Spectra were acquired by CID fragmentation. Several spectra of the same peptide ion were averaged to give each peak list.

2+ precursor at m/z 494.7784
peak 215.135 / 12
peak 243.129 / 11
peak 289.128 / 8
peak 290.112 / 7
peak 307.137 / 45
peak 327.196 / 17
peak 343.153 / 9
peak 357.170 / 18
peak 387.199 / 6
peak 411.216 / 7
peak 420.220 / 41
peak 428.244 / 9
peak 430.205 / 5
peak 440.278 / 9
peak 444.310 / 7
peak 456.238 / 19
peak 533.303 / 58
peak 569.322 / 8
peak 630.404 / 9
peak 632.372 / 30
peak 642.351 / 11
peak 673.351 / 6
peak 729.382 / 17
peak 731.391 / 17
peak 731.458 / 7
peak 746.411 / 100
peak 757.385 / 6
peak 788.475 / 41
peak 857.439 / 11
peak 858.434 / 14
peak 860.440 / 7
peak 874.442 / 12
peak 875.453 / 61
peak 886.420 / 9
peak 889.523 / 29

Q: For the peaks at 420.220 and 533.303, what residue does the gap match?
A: Difference 113.083, in line with leucine or isoleucine (L/I) (residue mass 113.084).

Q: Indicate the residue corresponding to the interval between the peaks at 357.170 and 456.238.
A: Gap: 99.068 | Match: valine (V) | Residue mass: 99.068

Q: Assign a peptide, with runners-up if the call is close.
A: LENVLIC[+57.0215]K [0.99]

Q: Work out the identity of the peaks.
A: 746.411 -> y6 | 875.453 -> y7 | 533.303 -> y4 | 307.137 -> y2 | 420.220 -> y3 | 632.372 -> y5 | 456.238 -> b4 | 357.170 -> b3 | 729.382 -> y6-NH3 | 327.196 -> NVL internal | 858.434 -> y7-NH3 | 215.135 -> a2 | 857.439 -> y7-H2O | 243.129 -> b2 | 343.153 -> ENV internal | 440.278 -> NVLI internal | 428.244 -> a4 | 569.322 -> b5 | 289.128 -> y2-H2O | 290.112 -> y2-NH3 | 387.199 -> LIC[+57.0215] internal

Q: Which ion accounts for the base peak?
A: m/z 746.411 is identified as y6, representing the last 6 residues (NVLICK), charge 1+.

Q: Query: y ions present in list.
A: y2, y3, y4, y5, y6 and y7.

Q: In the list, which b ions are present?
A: b2, b3, b4 and b5.

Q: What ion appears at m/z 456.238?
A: m/z 456.238 = b4; the first 4 residues (LENV), charge 1+.